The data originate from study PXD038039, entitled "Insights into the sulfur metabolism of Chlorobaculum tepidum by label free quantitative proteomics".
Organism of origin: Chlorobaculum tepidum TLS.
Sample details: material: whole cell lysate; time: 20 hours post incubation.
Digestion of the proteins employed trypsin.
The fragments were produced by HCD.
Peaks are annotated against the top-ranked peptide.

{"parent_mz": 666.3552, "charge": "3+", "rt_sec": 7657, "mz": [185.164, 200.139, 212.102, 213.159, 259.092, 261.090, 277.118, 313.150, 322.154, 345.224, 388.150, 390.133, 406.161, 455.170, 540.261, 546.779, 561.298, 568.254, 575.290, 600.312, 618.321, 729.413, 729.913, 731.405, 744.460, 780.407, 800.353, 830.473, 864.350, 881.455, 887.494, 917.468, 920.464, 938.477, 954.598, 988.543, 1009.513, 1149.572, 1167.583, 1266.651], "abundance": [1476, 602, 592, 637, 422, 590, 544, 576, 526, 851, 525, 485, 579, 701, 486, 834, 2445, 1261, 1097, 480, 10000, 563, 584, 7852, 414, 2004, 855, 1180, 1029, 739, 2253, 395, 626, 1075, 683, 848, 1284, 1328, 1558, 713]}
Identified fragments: 185.16 [internal IV-CO]; 213.16 [internal IV]; 261.09 [b2]; 345.22 [y3]; 455.17 [b4]; 540.26 [a5]; 546.78 [b11-H2O²⁺]; 561.30 [y5]; 568.25 [b5]; 575.29 [b12-H2O²⁺]; 600.31 [y6-H2O]; 618.32 [y6]; 731.41 [y7]; 780.41 [b7]; 830.47 [y8]; 881.46 [b8]; 887.49 [y9]; 920.46 [b9-H2O]; 938.48 [b9]; 988.54 [y10]; 1009.51 [b10]; 1149.57 [b12-H2O]; 1167.58 [b12]; 1266.65 [b13]
Candidate: MEGHIVITGATGVIGSEVAR, 0.99
Calculated monoisotopic mass: 1996.0412 Da
Precursor error: +1.3 ppm
Share of listed intensity explained: 82%
Bond coverage: 13 of 19
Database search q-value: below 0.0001
Taxon: Chlorobaculum tepidum
Precursor neutral mass: 1996.044 Da